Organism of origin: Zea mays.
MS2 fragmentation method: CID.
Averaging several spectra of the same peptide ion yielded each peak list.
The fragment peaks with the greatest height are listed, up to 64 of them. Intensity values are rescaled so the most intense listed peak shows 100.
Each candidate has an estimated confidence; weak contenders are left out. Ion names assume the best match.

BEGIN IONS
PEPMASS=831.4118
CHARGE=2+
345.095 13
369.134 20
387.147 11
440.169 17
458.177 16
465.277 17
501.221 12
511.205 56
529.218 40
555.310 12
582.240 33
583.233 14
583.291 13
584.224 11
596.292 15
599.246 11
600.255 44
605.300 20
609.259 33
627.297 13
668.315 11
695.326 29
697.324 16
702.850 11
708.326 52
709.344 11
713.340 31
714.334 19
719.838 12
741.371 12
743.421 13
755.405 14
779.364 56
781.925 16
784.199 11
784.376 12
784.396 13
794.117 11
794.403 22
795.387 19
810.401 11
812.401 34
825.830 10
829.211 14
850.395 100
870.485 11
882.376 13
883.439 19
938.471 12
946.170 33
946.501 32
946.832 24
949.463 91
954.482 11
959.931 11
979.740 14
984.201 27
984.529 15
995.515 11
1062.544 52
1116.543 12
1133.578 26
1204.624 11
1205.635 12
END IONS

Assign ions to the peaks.
609.259: y_5; 708.326: y_6 +V; 779.364: y_7 +A; 850.395: y_8 +A; 949.463: y_9 +V; 1062.544: y_10 +L; 1133.578: y_11 +A; 1204.624: y_12 +A; 702.850: y_14++ +EA; 387.147: b_3 +EQE; 458.177: b_4 +A; 529.218: b_5 +A; 600.255: b_6 +A; 713.340: b_7 +L; 812.401: b_8 +V; 883.439: b_9 +A; 954.482: b_10 +A; 1116.543: y_11-NH3; 369.134: b_3-H2O; 440.169: b_4-H2O; 511.205: b_5-H2O; 582.240: b_6-H2O; 583.233: b_6-NH3; 695.326: b_7-H2O; 794.403: b_8-H2O; 795.387: b_8-NH3; 501.221: a_5; 714.334: b_7 iso1; 1205.635: y_12 iso1

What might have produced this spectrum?
EQEAAALVAAVTDMSR
Probability: 99%
Lower-ranked matches: none

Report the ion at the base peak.
Peak m/z 850.395 -> y_8: the last 8 residues (AAVTDMSR), charge 1+.

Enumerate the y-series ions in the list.
y5, y6, y7, y8, y9, y10, y11, y12 and y14.

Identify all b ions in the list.
b3, b4, b5, b6, b7, b8, b9 and b10.

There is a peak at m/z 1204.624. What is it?
m/z 1204.624, ion y_12, the last 12 residues (AALVAAVTDMSR), charge 1+.